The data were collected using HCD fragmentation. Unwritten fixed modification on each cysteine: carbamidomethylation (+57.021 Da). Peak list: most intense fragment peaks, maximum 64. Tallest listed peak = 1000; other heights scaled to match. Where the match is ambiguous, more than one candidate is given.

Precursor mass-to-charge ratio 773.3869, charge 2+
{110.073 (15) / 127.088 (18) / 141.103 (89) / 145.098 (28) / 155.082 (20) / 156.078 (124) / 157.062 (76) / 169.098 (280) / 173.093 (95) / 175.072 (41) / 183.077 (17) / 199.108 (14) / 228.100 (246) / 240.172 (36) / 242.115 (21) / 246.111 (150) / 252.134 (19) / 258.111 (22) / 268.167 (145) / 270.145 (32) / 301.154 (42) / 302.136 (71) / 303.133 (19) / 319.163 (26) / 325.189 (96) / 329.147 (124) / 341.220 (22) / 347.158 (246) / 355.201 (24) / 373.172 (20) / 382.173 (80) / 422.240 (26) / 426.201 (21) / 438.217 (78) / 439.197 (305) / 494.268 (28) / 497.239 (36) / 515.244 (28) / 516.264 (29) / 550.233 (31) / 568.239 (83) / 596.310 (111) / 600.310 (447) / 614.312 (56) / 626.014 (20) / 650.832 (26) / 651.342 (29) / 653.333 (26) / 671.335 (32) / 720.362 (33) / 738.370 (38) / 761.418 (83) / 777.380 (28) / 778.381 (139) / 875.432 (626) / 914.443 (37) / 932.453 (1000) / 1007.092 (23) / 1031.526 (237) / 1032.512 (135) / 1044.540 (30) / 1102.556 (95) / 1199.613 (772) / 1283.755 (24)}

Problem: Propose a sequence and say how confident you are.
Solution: SSATPAVGPPLEGPEH
P(correct): 0.99

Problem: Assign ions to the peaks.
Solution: 156.078 = y1; 382.173 = y3; 439.197 = y4; 568.239 = y5; 778.381 = y7; 875.432 = y8; 438.217 = y8++; 932.453 = y9; 1031.526 = y10; 516.264 = y10++; 1102.556 = y11; 1199.613 = y12; 600.310 = y12++; 650.832 = y13++; 175.072 = b2; 246.111 = b3; 347.158 = b4; 515.244 = b6; 614.312 = b7; 671.335 = b8; 550.233 = y5-H2O; 914.443 = y9-H2O; 157.062 = b2-H2O; 228.100 = b3-H2O; 329.147 = b4-H2O; 426.201 = b5-H2O; 497.239 = b6-H2O; 596.310 = b7-H2O; 653.333 = b8-H2O; 319.163 = a4; 127.088 = int(GP-CO); 141.103 = int(PA-CO); 145.098 = int(AT-CO); 155.082 = int(GP); 169.098 = int(PA); 173.093 = int(AT); 199.108 = int(TP); 252.134 = int(GPP); 268.167 = int(PAV); 270.145 = int(ATP); 325.189 = int(PAVG); 422.240 = int(PAVGP); 110.073 = imm H